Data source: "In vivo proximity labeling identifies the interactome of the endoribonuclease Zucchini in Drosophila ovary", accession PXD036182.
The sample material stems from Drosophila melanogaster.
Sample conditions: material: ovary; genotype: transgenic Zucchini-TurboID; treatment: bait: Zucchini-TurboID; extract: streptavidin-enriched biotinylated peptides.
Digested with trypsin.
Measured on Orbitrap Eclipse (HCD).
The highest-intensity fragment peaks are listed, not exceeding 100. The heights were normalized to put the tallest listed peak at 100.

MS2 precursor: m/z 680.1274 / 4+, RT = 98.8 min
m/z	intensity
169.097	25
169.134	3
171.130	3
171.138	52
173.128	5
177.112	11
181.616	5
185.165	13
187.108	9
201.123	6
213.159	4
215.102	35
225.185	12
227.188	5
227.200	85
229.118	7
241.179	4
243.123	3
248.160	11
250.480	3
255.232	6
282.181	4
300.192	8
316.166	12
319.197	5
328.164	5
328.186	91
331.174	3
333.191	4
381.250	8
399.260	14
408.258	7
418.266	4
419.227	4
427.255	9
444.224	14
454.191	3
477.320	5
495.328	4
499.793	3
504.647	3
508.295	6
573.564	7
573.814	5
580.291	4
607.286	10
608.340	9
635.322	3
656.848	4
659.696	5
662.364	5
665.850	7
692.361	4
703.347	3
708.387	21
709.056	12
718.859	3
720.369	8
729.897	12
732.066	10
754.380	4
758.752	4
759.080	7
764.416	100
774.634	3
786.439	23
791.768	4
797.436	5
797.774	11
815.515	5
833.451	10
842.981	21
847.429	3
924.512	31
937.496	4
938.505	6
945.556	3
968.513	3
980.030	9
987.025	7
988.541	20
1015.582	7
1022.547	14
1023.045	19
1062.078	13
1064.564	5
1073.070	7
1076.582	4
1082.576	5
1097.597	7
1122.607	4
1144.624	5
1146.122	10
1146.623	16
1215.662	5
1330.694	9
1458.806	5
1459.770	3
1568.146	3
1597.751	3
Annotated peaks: [(248.160, "y2"), (319.197, "y3"), (418.266, "y4"), (815.515, "y8"), (408.258, "y8++"), (1015.582, "y10"), (508.295, "y10++"), (1144.624, "y11"), (1215.662, "y12"), (608.340, "y12++"), (1330.694, "y13"), (665.850, "y13++"), (729.897, "y14++"), (786.439, "y15++"), (842.981, "y16++"), (924.512, "y17++"), (988.541, "y18++"), (1062.078, "y19++"), (708.387, "y19+++"), (1097.597, "y20++"), (732.066, "y20+++"), (1146.122, "y21++"), (764.416, "y21+++"), (797.436, "y22+++"), (215.102, "b2"), (328.186, "b3"), (427.255, "b4"), (1146.623, "b10"), (201.123, "y4-NH3++"), (656.848, "y13-H2O++"), (980.030, "y18-NH3++"), (187.108, "a2"), (300.192, "a3"), (399.260, "a4"), (169.097, "PA internal"), (185.165, "LV-CO internal"), (213.159, "LV internal"), (229.118, "DL internal"), (316.166, "PAF internal"), (381.250, "LVPA internal"), (444.224, "PAFQ internal"), (607.286, "PAFQY internal"), (720.369, "PAFQYL internal"), (797.774, "y22+++ iso1")]
Likeliest peptide: VDLVPAFQYLLKDAEAEVRAAVATK
Est. probability: 0.99
Elemental formula: C124H201N31O37 | Mass error: +0.2 ppm | Matched intensity: 62% | Cleavages seen: 18 of 24 | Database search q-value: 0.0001 | Residues the ladder does not order: V1-D2, A16-E17, V18-A21, T24-K25